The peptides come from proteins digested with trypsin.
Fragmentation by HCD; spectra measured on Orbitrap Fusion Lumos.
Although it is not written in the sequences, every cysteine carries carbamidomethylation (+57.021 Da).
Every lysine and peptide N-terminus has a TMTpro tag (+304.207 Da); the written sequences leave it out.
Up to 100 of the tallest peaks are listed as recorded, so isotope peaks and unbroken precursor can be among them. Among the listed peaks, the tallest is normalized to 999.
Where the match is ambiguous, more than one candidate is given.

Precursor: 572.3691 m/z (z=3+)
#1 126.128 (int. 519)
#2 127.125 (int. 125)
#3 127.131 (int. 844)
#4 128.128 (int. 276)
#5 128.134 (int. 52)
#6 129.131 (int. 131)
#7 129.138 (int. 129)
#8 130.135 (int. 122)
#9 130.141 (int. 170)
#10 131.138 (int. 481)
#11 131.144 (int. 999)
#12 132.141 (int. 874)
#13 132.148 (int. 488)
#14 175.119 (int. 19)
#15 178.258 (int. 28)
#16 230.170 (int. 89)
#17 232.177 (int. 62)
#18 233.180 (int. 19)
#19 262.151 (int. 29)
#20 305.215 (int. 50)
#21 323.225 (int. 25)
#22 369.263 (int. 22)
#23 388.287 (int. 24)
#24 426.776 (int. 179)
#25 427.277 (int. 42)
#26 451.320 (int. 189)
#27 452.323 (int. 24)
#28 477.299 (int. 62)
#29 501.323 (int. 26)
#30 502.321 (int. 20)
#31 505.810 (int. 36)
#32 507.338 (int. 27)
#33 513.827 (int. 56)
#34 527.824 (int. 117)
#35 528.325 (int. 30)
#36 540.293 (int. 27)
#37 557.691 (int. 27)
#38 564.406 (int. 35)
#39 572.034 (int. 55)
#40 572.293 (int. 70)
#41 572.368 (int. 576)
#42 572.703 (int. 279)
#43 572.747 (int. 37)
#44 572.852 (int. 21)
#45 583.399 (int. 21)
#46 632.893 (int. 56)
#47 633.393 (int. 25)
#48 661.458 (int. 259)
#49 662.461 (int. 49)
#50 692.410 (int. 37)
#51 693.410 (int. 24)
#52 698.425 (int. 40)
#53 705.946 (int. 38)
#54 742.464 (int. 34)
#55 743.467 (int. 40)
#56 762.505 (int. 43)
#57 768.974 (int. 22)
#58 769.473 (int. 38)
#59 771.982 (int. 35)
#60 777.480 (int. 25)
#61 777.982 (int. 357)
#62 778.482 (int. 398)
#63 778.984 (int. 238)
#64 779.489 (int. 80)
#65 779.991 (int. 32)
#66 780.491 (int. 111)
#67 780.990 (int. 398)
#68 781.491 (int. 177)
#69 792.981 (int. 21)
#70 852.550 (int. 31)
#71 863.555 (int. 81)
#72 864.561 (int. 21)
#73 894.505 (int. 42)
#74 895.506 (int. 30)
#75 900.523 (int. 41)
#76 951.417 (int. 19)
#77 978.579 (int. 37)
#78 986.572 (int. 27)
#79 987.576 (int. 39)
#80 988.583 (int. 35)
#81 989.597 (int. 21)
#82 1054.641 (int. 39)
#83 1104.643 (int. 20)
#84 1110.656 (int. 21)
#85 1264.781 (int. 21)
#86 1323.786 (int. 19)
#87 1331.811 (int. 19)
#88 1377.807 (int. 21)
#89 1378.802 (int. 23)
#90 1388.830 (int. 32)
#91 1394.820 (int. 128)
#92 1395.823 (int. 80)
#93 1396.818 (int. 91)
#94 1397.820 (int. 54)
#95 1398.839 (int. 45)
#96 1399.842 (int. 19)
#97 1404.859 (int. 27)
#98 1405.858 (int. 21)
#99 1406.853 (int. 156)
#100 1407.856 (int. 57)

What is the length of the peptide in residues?
7 residues long.

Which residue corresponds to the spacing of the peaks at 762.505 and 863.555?
Measured gap 101.050 versus residue mass 101.048: a match to threonine (T).

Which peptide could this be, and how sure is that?
KDTTPIK
Match confidence: 0.99

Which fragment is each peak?
reporter 131.14, reporter 132.14, reporter 127.13, p+++ 572.37, reporter 126.13, reporter 132.15, reporter 131.14, p+++ isotope 572.70, reporter 128.13, y3 661.46, y1 451.32, b2++ 426.78, reporter 130.14, reporter 129.13, reporter 129.14, reporter 127.13, reporter 130.14, b4++ 527.82, y5 863.56, b3++ 477.30, b6++ 632.89, reporter 128.13, tag ion 305.22, y3 isotope 662.46, y4 762.51, b2++ isotope 427.28, b4 1054.64, y6 978.58, y2 564.41, b2 852.55, b4++ isotope 528.33, b6++ isotope 633.39, y1 isotope 452.32, b1++ 369.26, b6 1264.78, y5 isotope 864.56

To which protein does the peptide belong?
Titin (Ttn, A2ASS6), residues 21120 to 21126.

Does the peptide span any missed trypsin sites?
The chain stayed uncut after K1, which makes 1.